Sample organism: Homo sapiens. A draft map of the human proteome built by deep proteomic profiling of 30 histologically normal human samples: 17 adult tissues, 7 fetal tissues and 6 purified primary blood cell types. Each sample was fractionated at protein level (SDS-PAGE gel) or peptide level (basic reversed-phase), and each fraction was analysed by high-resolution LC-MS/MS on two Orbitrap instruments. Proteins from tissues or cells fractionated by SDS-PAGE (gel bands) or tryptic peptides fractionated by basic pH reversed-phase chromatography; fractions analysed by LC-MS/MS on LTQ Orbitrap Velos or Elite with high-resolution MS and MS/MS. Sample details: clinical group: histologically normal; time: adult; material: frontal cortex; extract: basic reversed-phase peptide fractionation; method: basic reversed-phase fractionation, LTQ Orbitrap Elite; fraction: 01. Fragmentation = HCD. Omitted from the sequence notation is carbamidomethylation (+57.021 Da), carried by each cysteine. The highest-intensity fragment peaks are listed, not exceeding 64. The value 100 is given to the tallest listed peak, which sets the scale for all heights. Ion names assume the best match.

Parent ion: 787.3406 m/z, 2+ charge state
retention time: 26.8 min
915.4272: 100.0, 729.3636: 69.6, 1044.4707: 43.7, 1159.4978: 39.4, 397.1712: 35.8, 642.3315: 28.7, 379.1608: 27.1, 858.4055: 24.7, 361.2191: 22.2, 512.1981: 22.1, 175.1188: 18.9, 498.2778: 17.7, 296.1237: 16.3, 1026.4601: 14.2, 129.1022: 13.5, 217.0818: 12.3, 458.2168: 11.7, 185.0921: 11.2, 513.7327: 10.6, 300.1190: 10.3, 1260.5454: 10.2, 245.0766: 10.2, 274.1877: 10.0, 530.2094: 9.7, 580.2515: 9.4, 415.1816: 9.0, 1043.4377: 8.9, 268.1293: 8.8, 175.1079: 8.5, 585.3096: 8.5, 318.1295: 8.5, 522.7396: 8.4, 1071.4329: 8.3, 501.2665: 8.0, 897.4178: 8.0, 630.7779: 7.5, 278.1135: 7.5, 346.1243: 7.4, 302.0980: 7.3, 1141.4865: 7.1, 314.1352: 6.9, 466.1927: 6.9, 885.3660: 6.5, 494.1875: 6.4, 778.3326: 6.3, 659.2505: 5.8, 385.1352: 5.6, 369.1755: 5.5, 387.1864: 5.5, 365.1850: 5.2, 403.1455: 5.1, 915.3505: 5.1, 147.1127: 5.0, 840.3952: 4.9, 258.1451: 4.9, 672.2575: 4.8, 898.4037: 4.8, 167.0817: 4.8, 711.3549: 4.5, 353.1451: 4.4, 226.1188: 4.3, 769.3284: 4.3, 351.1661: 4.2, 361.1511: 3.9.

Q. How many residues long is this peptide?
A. 15 residues in total.

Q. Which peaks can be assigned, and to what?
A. [(175.1188, "y_1"), (185.0921, "a_2"), (217.0818, "internal TD"), (245.0766, "internal DE"), (274.1877, "y_2"), (296.1237, "b_3-H2O"), (300.1190, "internal TTD-H2O"), (302.0980, "internal DEG"), (314.1352, "b_3"), (318.1295, "internal TTD"), (346.1243, "internal TDE"), (361.2191, "y_3"), (365.1850, "y_7²⁺"), (387.1864, "a_4"), (397.1712, "b_4-H2O"), (403.1455, "internal TDEG"), (415.1816, "b_4"), (458.2168, "y_9²⁺"), (498.2778, "y_4"), (512.1981, "b_5-H2O"), (513.7327, "y_10-H2O²⁺"), (522.7396, "y_10²⁺"), (530.2094, "b_5"), (580.2515, "y_11²⁺"), (585.3096, "y_5"), (630.7779, "y_12²⁺"), (642.3315, "y_6"), (659.2505, "b_6"), (711.3549, "y_7-H2O"), (729.3636, "y_7"), (778.3326, "p-H2O²⁺"), (840.3952, "y_8-H2O"), (858.4055, "y_8"), (897.4178, "y_9-H2O"), (898.4037, "y_9-NH3"), (915.4272, "y_9"), (1026.4601, "y_10-H2O"), (1044.4707, "y_10"), (1141.4865, "y_11-H2O"), (1159.4978, "y_11"), (1260.5454, "y_12")]

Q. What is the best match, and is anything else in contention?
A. (pyro)-QTTTDEGESGSHSVR
Match probability: 0.99